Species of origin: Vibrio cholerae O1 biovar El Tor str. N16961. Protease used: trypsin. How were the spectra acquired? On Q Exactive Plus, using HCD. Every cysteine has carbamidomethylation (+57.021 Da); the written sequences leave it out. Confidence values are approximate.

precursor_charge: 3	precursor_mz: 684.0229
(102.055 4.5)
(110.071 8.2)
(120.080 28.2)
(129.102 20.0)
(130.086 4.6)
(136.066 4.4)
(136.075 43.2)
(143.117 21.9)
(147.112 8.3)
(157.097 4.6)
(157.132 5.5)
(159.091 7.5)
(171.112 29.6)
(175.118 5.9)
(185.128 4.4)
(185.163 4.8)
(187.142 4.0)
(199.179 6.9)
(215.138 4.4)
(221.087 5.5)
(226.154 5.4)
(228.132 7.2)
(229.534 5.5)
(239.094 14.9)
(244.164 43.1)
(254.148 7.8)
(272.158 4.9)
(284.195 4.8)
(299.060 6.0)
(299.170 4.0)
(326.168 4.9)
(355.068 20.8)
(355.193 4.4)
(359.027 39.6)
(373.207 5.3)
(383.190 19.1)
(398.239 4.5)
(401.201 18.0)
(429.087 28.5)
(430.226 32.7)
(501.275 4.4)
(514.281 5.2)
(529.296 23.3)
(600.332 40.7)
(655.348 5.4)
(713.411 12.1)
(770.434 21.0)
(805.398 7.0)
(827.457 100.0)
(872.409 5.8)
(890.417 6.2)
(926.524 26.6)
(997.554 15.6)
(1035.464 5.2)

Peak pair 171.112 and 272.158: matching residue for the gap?
Taking the difference yields 101.046, in agreement with threonine (T), residue mass 101.048.

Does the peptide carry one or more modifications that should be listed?
Modifications to report: none.

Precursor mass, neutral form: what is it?
Take the m/z, subtract 1.00728, multiply what remains by 3, and you get 2049.047 Da.

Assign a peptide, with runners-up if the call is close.
#1 GLTEIGFDGYAVGGLAVGEPK: very strong, 99%

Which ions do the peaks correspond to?
* 102.06 = imm E
* 120.08 = imm F
* 129.10 = y1-H2O
* 130.09 = y1-NH3
* 136.08 = imm Y
* 143.12 = a2
* 147.11 = y1
* 157.10 = internal-VG
* 157.13 = internal-LA-CO
* 171.11 = b2
* 185.13 = internal-LA
* 187.14 = internal-LT-CO
* 215.14 = internal-LT
* 226.15 = y2-H2O
* 228.13 = internal-AVG
* 244.16 = y2
* 254.15 = b3-H2O
* 272.16 = b3
* 284.20 = internal-LAV
* 299.17 = internal-GGLA
* 355.19 = y3-H2O
* 373.21 = y3
* 383.19 = b4-H2O
* 401.20 = b4
* 430.23 = y4
* 514.28 = b5
* 529.30 = y5
* 600.33 = y6
* 713.41 = y7
* 770.43 = y8
* 827.46 = y9
* 872.41 = b9-H2O
* 890.42 = b9
* 926.52 = y10
* 997.55 = y11
* 1035.46 = b10-H2O

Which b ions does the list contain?
b2, b3, b4, b5 and b9.

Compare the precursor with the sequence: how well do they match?
The calculated m/z comes out at 684.0212, for an error of +2.4 ppm.

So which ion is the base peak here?
m/z 827.457 corresponds to y9, i.e. the last 9 residues (GGLAVGEPK), charge 1+.

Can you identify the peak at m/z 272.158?
m/z 272.158, ion b3, the first 3 residues (GLT), charge 1+.